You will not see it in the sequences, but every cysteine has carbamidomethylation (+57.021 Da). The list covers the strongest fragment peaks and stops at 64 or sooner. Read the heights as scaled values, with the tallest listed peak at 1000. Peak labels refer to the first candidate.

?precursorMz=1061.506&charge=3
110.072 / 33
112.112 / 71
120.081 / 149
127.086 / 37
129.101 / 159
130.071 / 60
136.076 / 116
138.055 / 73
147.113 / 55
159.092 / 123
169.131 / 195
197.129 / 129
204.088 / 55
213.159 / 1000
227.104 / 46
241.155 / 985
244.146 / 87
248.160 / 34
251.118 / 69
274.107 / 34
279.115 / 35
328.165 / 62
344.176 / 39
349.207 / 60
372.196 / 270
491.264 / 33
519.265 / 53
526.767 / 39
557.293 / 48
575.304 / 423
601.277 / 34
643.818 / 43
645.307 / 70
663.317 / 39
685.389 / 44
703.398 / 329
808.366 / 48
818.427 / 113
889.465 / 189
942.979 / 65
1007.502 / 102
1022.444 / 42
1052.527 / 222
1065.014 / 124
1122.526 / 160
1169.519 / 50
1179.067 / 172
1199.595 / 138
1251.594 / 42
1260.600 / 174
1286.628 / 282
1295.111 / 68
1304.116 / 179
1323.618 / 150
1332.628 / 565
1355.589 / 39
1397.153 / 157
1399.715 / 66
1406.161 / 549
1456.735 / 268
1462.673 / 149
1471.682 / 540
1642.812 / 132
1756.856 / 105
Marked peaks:
213.159 a2
241.155 b2
1332.628 y23++
1406.161 y24++
1471.682 y25++
575.304 y5
703.398 y6
1286.628 y11
372.196 b3
1456.735 y13
1052.527 y9
889.465 y8
1304.116 y22++
1260.600 y21++
1179.067 y20++
1122.526 y19++
129.101 y1-H2O
1397.153 y24-H2O++
1323.618 y23-H2O++
120.081 F immonium
1462.673 y25-H2O++
1199.595 y10
1642.812 y14
1065.014 y18++
159.092 W immonium
136.076 Y immonium
818.427 y7
1756.856 y15
1007.502 y17++
645.307 b6-H2O
1295.111 y22-H2O++
1399.715 y12
942.979 y16++
349.207 y3
147.113 y1
519.265 b4
1169.519 b10
808.366 b7-H2O
557.293 y5-H2O
227.104 internal PE
685.389 y6-H2O
643.818 y11++
1251.594 y21-H2O++
663.317 b6
526.767 y9++
279.115 internal MF
248.160 y2
Top hit: (+26)-TLMFGSYLDDEKNWGLSFYADKPETTK (fair, 80%); another sequence or form (speculative, 20%)
Measured neutral mass: 3181.496 Da

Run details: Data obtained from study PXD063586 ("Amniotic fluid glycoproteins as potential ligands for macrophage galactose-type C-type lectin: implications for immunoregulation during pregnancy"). In terms of species, the sample is from Homo sapiens. Experimental condition: material: amniotic fluid. enzyme=trypsin. Tandem mass spectra were obtained on Orbitrap Exploris 480.